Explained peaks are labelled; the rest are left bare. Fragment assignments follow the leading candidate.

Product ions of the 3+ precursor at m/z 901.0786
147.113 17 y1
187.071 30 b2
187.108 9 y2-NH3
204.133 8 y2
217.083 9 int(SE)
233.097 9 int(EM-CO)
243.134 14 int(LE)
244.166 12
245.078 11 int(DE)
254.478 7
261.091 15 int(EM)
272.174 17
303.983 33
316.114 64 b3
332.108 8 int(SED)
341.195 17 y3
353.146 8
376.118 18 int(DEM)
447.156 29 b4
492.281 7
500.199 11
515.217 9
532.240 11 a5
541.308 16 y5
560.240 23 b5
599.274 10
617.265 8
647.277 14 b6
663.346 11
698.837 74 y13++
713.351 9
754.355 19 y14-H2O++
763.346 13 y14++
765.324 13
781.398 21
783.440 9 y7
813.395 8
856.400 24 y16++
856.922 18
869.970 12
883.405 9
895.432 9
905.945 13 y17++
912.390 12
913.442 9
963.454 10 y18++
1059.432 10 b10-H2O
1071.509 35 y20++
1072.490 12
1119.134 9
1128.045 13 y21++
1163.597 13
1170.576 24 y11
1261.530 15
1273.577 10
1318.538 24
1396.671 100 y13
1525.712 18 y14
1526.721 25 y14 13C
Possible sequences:
1. ADEMLSEDVSVEPEGDQSLESLHGK - secure, 99%
Modifications: none; Molecular formula: C111H177N29O47S; Calculated mass: 2700.2072 Da; Precursor mass error: +2.5 ppm; Intensity explained: 68%; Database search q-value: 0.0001; From protein: non-specific serine/threonine protein kinase (WNK1, E1BN63); Residues: 1200-1224; Organism: Bos taurus

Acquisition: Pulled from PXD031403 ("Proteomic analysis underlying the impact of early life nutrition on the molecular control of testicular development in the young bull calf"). organism=Bos taurus. Proteins were proteolysed with trypsin. Setup: Q Exactive, HCD.